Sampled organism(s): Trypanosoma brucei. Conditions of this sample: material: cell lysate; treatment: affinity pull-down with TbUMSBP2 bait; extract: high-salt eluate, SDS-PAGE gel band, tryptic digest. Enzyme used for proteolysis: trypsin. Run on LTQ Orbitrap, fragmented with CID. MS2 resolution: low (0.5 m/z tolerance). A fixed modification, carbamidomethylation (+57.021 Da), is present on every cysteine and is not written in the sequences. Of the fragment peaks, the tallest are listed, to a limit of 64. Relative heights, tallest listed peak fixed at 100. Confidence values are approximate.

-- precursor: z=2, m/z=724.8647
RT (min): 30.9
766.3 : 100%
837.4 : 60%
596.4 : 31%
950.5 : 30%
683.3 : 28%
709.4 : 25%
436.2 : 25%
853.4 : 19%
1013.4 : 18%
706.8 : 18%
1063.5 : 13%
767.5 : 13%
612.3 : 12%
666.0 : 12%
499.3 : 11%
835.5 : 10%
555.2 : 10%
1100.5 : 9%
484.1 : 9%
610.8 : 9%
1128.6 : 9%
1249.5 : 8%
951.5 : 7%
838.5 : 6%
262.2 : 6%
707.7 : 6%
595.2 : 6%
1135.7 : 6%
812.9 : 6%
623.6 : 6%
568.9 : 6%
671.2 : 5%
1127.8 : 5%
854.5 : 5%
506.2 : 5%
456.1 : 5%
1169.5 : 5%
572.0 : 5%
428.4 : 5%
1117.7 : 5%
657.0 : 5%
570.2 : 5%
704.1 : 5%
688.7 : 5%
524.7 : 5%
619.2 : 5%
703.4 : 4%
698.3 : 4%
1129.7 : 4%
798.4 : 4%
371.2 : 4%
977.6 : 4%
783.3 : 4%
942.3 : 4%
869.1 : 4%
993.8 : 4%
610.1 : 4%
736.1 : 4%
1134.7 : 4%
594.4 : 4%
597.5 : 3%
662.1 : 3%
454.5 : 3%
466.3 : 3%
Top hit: AQDALLAGLCSSSR (prob. 0.99)
Mods: only the fixed ones | Elemental formula: C58H101N19O22S | Mass error: +4.1 ppm | Explained intensity: 68% | Bond coverage: 11 of 13 | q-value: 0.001 | Source protein: Trans-sialidase (Tb07.25D22.110, Q57XJ2) | Protein's organism: Trypanosoma brucei | Order not fixed by the main ion series: A1-Q2, S13-R14
Peak identities:
y2: 262.2
y4: 436.2
b5: 499.3
b6-18: 594.4
b6-17: 595.2
y5: 596.4
y5 iso1: 597.5
b6: 612.3
b7: 683.3
y6: 709.4
y7: 766.3
y7 iso1: 767.5
b9-18: 835.5
y8: 837.4
y8 iso1: 838.5
b9: 853.4
b9 iso1: 854.5
y9: 950.5
y9 iso1: 951.5
b10: 1013.4
y10: 1063.5
b11: 1100.5
y11: 1134.7
b12-18: 1169.5
y12: 1249.5